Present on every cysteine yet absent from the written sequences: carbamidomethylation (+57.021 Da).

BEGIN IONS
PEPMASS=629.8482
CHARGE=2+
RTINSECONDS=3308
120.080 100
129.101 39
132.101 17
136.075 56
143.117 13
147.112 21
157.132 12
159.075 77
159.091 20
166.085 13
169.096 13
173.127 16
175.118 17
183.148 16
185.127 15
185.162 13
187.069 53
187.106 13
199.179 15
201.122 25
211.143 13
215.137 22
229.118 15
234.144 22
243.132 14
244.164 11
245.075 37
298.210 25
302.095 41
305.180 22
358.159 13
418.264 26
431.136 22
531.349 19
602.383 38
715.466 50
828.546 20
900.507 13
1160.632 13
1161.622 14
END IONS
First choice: DADELLAILASK
Confidence in the match: 0.99
Molecular formula: C55H95N13O20
Calculated monoisotopic mass: 1257.6816 Da
Precursor mass error: +0.2 ppm
Intensity explained: 58%
Backbone bonds with an ion: 10 of 11
Measured neutral mass: 1257.682 Da
Residues whose order the peaks leave open: D1-A2
Peaks accounted for:
- 129.101: y1-H2O+
- 147.112: y1+
- 157.132: int. LA-CO
- 159.075: a2+
- 185.127: int. LA
- 187.069: b2+
- 215.137: int. EL-CO
- 234.144: y2+
- 243.132: int. EL
- 245.075: int. DE
- 298.210: int. LLA
- 302.095: b3+
- 305.180: y3+
- 358.159: int. DEL
- 418.264: y4+
- 431.136: b4+
- 531.349: y5+
- 602.383: y6+
- 715.466: y7+
- 828.546: y8+

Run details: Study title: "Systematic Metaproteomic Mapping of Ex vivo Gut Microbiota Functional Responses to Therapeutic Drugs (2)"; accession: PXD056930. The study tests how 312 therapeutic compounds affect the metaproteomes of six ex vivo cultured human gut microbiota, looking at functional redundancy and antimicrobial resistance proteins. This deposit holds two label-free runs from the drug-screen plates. Sample details: organism: human gut metagenome; material: feces (ex vivo cultured gut microbiota). Digestion of the proteins employed trypsin. The instrument was Orbitrap Exploris 480, and the fragmentation method was HCD.